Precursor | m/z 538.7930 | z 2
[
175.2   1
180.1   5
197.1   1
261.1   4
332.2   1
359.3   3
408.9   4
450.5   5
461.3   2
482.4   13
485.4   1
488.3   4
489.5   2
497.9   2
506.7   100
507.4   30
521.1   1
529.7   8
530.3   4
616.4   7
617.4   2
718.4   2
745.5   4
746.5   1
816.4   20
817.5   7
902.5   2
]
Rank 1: IM[Oxidation]AEKEALR
Posterior probability: 99%
Other contenders: n/a
Mods: oxidation on M2 | Theoretical neutral mass: 1075.5696 Da | Error: +1.7 ppm | Precursor neutral mass: 1075.571 Da | Order not fixed by the main ion series: A7-L8
Interpreted peaks:
[
175.2   1 y1
180.1   5 unassigned
197.1   1 unassigned
261.1   4 b2
332.2   1 b3
359.3   3 y3
408.9   4 y7++
450.5   5 unassigned
461.3   2 b4
482.4   13 y8++
485.4   1 unassigned
488.3   4 y4
489.5   2 unassigned
497.9   2 unassigned
506.7   100 unassigned
507.4   30 unassigned
521.1   1 unassigned
529.7   8 unassigned
530.3   4 unassigned
616.4   7 y5
617.4   2 y5 M+1
718.4   2 b6
745.5   4 y6
746.5   1 y6 M+1
816.4   20 y7
817.5   7 y7 M+1
902.5   2 b8
]

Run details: Synthetic tryptic peptide pools, 1 h LC gradient, Orbitrap Fusion Lumos, DDA with HCD, ion trap CID, ETD fragmentation methods. The sample: run type: standard; material: synthetic tryptic peptide pool. For these spectra the fragmentation method was CID. Fragments were measured at unit resolution, so match them within 0.5 m/z. The sample consists of synthetic peptides.